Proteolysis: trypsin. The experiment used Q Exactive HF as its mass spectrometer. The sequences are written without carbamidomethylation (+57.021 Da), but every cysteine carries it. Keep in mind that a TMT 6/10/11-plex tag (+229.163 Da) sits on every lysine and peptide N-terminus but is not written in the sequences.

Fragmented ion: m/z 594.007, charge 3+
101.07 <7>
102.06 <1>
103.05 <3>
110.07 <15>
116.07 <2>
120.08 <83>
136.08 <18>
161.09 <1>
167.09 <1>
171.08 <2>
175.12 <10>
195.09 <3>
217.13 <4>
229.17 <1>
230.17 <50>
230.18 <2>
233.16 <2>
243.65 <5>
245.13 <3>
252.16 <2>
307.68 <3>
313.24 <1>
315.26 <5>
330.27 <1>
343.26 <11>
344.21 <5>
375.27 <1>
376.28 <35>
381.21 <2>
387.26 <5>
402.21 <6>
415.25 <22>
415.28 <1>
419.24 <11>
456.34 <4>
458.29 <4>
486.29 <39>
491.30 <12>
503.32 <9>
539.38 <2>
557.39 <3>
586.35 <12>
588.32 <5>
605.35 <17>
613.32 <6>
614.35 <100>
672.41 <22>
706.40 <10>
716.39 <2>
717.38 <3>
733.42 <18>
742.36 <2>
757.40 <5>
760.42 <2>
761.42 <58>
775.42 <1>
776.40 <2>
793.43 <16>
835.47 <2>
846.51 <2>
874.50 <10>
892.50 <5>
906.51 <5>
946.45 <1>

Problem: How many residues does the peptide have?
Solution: 12 residues.

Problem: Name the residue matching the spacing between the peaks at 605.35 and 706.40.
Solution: A gap of 101.05 fits threonine (T), residue mass 101.05.

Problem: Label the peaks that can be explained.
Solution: 376.28 = y1 +K, 491.30 = y2 +D, 605.35 = y3 +N, 706.40 = y4 +T, 793.43 = y5 +S, 906.51 = y6 +L, 344.21 = b1 +N, 415.25 = b2 +A, 486.29 = b3 +A, 614.35 = b4 +Q, 761.42 = b5 +F, 874.50 = b6 +L, 775.42 = y5-H2O, 776.40 = y5-NH3, 387.26 = a2, 458.29 = a3, 586.35 = a4, 733.42 = a5, 101.07 = imm(Q), 120.08 = imm(F), 230.17 = cleaved tag

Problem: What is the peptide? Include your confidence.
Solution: NAAQFLLSTNDK
Reliability: confident
Probable second peptide in the scan: ILTDYGFEGHPFR [z=3] - 175.12 = y1, 419.24 = y3, 456.34 = b2, 557.39 = b3, 613.32 = y5, 672.41 = b4, 742.36 = y6, 835.47 = b5, 892.50 = b6, 946.45 = y8